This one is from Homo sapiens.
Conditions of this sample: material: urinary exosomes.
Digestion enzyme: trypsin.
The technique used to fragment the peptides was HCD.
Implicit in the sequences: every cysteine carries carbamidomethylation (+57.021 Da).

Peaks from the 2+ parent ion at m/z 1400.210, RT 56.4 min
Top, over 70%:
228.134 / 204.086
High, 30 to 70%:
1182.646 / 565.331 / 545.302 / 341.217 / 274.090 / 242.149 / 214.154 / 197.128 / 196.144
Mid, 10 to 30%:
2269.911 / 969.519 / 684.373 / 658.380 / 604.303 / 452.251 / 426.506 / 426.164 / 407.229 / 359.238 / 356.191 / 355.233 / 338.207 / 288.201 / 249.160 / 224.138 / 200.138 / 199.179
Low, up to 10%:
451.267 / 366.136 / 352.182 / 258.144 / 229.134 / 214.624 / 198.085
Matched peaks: [(288.201, "y2 +LR"), (359.238, "y3 +A"), (545.302, "y5 +GE"), (658.380, "y6 +L"), (1182.646, "y10"), (242.149, "b2 +QI"), (355.233, "b3 +L"), (224.138, "b2-H2O"), (338.207, "b3-NH3"), (451.267, "b4-H2O"), (452.251, "b4-NH3"), (565.331, "b5-NH3"), (214.154, "a2"), (341.217, "int ILN")]
Match: QILNLYAEENAIEDTIFYLGEALR at M+1
Chance of being right: 75%
Alternative assignments: QILNLYAEEN[Deamidated]AIEDTIFYLGEALR (10%)
Protein match: Tumor susceptibility gene 101 protein (TSG101, Q99816)
Protein positions: 327-350